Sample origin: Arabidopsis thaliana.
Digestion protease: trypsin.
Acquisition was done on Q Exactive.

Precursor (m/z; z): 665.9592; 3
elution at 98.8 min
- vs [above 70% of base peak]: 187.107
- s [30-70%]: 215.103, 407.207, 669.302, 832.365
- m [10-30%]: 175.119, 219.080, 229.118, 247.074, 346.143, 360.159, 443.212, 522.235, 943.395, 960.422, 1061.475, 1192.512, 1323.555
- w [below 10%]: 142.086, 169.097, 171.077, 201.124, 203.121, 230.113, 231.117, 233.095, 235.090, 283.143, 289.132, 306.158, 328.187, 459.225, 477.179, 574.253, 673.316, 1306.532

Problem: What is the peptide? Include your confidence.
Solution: DVLDMVMMTQYFDTMR
Probability correct: 99%

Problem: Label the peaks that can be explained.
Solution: 187.107 = a2; 832.365 = y6; 407.207 = y3; 669.302 = y5; 215.103 = b2; 522.235 = y4; 1061.475 = y8; 346.143 = int(DMV); 175.119 = y1; 247.074 = int(DM); 443.212 = b4; 960.422 = y7; 1323.555 = y10; 360.159 = int(LDM); 1192.512 = y9; 943.395 = y7-NH3; 219.080 = int(DM-CO); 229.118 = int(LD); 231.117 = int(MV); 574.253 = b5; 203.121 = int(MV-CO); 230.113 = int(TQ); 673.316 = b6; 289.132 = y2-NH3; 459.225 = int(VLDM); 328.187 = b3; 1306.532 = y10-NH3; 306.158 = y2; 233.095 = int(MT); 201.124 = int(LD-CO)

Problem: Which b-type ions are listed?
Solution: b2, b3, b4, b5 and b6.